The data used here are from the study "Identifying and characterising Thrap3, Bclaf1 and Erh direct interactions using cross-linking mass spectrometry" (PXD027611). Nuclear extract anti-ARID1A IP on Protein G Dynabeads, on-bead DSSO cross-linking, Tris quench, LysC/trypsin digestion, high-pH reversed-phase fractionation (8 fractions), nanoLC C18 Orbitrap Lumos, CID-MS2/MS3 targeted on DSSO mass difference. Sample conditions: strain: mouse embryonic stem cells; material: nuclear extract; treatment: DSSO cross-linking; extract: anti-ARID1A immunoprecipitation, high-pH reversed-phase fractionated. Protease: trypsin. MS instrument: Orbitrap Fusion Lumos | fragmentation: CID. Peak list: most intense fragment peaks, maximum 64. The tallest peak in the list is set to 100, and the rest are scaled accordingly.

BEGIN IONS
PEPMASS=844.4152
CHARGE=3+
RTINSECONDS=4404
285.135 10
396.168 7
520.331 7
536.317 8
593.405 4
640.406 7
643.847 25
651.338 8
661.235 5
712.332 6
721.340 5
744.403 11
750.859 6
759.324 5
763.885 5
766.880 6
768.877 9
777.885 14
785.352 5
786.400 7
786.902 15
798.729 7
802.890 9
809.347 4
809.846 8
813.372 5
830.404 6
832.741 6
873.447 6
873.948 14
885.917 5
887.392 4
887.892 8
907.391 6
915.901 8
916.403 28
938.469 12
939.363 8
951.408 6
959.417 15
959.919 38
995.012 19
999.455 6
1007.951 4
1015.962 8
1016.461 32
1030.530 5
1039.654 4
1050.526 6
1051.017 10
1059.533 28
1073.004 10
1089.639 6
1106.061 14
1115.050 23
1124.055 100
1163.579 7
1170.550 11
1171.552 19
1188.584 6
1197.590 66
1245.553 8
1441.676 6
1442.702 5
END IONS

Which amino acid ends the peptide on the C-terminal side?
R, that is, arginine.

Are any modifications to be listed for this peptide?
None to report.

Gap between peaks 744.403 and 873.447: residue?
The step is 129.044; glutamate (E) has residue mass 129.043 and matches it.

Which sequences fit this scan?
HFEELETIMDREKEALEQQR
P(correct): 99%

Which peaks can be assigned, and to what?
- 285.135: b2
- 396.168: b3-H2O
- 643.847: y10²⁺
- 744.403: y6
- 766.880: y12²⁺
- 785.352: b6
- 798.729: y19³⁺
- 873.447: y7
- 873.948: y14²⁺
- 938.469: y15²⁺
- 995.012: y16²⁺
- 1050.526: y17-H2O²⁺
- 1059.533: y17²⁺
- 1124.055: y18²⁺
- 1170.550: b19-NH3²⁺
- 1188.584: y19-H2O²⁺
- 1197.590: y19²⁺
- 1245.553: b10